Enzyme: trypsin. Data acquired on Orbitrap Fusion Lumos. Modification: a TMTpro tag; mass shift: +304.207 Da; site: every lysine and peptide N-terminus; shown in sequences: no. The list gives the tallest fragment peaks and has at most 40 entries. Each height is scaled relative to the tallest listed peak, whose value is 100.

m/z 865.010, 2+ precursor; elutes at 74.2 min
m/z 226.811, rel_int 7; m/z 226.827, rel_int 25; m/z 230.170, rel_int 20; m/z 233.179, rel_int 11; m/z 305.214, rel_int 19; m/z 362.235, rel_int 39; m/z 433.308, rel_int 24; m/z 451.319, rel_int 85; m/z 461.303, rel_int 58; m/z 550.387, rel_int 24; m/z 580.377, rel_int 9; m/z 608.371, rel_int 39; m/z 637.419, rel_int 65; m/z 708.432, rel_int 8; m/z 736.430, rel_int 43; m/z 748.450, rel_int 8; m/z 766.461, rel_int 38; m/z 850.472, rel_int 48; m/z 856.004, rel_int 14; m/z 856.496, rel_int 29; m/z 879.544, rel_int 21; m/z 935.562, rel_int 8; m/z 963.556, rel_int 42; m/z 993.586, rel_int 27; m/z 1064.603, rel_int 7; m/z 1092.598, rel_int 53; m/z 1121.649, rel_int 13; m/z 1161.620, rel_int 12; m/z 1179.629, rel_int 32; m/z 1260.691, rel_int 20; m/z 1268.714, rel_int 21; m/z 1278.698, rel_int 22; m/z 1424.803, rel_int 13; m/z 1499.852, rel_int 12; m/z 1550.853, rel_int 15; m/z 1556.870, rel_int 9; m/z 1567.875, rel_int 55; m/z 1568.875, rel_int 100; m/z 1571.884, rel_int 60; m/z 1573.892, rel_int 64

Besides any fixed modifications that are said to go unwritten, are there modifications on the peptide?
The answer is no.

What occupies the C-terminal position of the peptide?
The residue is lysine (K).

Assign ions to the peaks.
y(1) +K	451.319
y(2) +V	550.387
y(3) +S	637.419
y(4) +E	766.461
y(5) +L	879.544
y(6) +N	993.586
y(7) +Q	1121.649
y(8) +F	1268.714
b(1) +G	362.235
b(2) +V	461.303
b(3) +F	608.371
b(4) +Q	736.430
b(5) +N	850.472
b(6) +L	963.556
b(7) +E	1092.598
b(8) +S	1179.629
b(9) +V	1278.698
y(4)-H2O	748.450
b(8)-H2O	1161.620
b(9)-H2O	1260.691
a(2)	433.308
a(3)	580.377
a(4)	708.432
a(6)	935.562
a(7)	1064.603
p-H2O++	856.004
p-NH3++	856.496
intact tag	305.214

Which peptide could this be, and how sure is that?
GVFQNLESVK
Match probability: 99%

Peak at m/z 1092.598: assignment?
That peak, m/z 1092.598, is b(7): the first 7 residues (GVFQNLE), charge 1+.

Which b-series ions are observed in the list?
b1, b2, b3, b4, b5, b6, b7, b8 and b9.

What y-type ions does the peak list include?
y1, y2, y3, y4, y5, y6, y7 and y8.

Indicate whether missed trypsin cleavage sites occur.
None.